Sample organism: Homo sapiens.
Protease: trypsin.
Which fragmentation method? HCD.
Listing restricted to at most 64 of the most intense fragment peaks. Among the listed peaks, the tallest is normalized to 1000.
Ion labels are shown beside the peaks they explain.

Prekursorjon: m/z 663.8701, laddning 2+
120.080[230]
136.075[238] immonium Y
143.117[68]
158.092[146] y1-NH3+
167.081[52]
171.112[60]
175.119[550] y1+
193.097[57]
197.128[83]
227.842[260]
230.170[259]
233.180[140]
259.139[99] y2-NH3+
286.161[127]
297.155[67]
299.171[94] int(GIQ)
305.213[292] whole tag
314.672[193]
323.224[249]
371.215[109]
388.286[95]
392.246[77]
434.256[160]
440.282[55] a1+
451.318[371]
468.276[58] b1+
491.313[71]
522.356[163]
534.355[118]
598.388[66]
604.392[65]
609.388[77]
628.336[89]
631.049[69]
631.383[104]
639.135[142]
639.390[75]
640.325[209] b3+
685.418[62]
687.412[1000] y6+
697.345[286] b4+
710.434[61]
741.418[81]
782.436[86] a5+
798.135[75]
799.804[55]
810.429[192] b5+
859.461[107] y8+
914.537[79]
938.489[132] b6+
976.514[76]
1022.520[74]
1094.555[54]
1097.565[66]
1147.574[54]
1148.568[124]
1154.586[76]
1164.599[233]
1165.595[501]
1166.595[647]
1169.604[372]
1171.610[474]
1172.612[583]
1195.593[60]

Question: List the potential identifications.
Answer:
1) [TMTpro]-YGDGIQLTR, 0.99
Another precursor seems to contribute: [TMTpro]-EHGLIFM[Oxidation]ETSAK[TMTpro], 3+, precursor 663.03. Ions: 451.318 -> y1+; 522.356 -> y2+; 609.388 -> y3+; 628.336 -> b3+; 710.434 -> y4+; 741.418 -> b4+